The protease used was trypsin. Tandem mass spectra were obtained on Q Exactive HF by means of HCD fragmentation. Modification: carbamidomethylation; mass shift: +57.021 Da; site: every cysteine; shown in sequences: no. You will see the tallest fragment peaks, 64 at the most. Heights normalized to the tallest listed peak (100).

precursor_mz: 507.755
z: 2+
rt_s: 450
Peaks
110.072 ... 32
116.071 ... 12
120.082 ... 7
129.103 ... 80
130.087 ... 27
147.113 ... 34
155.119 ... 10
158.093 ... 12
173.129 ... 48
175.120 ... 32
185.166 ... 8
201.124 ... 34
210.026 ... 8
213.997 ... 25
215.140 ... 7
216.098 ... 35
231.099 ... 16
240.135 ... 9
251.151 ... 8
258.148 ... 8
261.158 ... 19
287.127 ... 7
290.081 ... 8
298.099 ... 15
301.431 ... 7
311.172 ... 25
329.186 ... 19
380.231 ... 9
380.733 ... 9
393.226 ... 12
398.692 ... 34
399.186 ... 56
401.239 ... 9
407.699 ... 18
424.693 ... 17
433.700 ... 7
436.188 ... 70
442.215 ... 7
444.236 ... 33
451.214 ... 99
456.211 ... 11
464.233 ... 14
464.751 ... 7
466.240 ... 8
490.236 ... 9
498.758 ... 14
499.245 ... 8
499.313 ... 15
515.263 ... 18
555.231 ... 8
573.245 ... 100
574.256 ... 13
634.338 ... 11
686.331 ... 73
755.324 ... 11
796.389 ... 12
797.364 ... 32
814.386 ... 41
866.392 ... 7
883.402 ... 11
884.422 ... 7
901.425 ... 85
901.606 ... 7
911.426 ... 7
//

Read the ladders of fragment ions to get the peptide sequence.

From precursor m/z 507.755 and charge 2+, the neutral mass comes to 1013.495 Da.

The y ions, taken from the C-terminus, build up from water plus a proton (19.018):
y1 147.113: +128.095 = K
y3 436.188: +289.075 = a gap that may be C(+57.02) + E (this step gives no order)
y4 573.245: +137.057 = H
y5 686.331: +113.086 = L/I
y6 814.386: +128.055 = Q
y7 901.425: +87.039 = S
Remainder from the last y ion to MH+: 113.08 = L/I

Starting from a proton (1.007), the b series reads from the N-terminus:
b2 201.124: +200.117 = a gap that may be L/I + S, or T + V (this step gives no order)
b3 329.186: +128.062 = Q

So far the sequence reads LSQLH{289.075}K, with masses in place of the unread parts. Each L may be isoleucine.

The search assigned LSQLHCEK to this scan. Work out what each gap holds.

289.075: C[+57.0215]E, 289.073 by calculation
Peptide mass: 1013.496 Da (calculated).

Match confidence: confident
Annotated peaks: y1 (147.113) | y3 (436.188) | y4 (573.245) | y4²⁺ (287.127) | y5 (686.331) | y6 (814.386) | y6²⁺ (407.699) | y7 (901.425) | y7²⁺ (451.214) | b2 (201.124) | b3 (329.186) | y1-H2O (129.103) | y1-NH3 (130.087) | y2-H2O (258.148) | y4-H2O (555.231) | y6-NH3 (797.364) | y6-H2O²⁺ (398.692) | y6-NH3²⁺ (399.186) | y7-H2O (883.402) | b3-H2O (311.172) | a2 (173.129) | prec-NH3²⁺ (499.245) | SQ internal (216.098) | LH internal (251.151) | CE internal (290.081) | HC internal (298.099) | SQLH internal (466.240) | H immonium (110.072)